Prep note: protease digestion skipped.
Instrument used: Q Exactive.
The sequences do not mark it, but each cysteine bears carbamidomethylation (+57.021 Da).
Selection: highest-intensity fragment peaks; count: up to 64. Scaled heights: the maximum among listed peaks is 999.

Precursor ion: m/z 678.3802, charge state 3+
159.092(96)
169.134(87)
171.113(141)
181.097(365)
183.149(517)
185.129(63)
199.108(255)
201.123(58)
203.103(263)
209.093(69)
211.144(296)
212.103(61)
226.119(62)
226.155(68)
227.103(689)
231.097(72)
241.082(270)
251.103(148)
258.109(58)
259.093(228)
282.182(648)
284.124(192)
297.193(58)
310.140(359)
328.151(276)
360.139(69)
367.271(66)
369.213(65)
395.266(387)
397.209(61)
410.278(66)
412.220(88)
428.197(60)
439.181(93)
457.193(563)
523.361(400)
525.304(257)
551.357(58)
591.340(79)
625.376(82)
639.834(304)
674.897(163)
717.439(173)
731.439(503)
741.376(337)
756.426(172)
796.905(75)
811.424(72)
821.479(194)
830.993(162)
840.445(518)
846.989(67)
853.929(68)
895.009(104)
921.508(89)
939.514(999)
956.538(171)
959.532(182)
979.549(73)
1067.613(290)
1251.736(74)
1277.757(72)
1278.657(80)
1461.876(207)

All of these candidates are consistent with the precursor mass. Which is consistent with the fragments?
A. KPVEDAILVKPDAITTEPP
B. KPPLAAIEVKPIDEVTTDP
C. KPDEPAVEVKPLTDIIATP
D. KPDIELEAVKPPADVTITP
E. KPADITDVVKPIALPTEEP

Answer: E
Matched b and y ions per candidate: 2 for A, 3 for B, 3 for C, 3 for D and 14 for E.

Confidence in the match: 99%
Peak identities: b2 = 226.155, b3 = 297.193, b4 = 412.220, b5 = 525.304, b7 = 741.376, b8 = 840.445, b9 = 939.514, b10 = 1067.613, b12 = 1277.757, b13^2 = 674.897, b14 = 1461.876, b14^2 = 731.439, b17^2 = 895.009, b18^2 = 959.532, y2-18 = 227.103, y4-18 = 457.193, b9-18 = 921.508, b16-18^2 = 821.479, internal-PT-28 = 171.113, internal-PT-18 = 181.097, internal-PI-28 = 183.149, internal-IA = 185.129, internal-PT = 199.108, internal-TE-28 = 203.103, internal-PI = 211.144, internal-TE = 231.097, internal-EE-18 = 241.082, internal-EE = 259.093, internal-PIA = 282.182, internal-PAD = 284.124, internal-PTE-18 = 310.140, internal-PTE = 328.151, internal-TEE = 360.139, internal-PIAL = 395.266, internal-PADI = 397.209, internal-KPIA = 410.278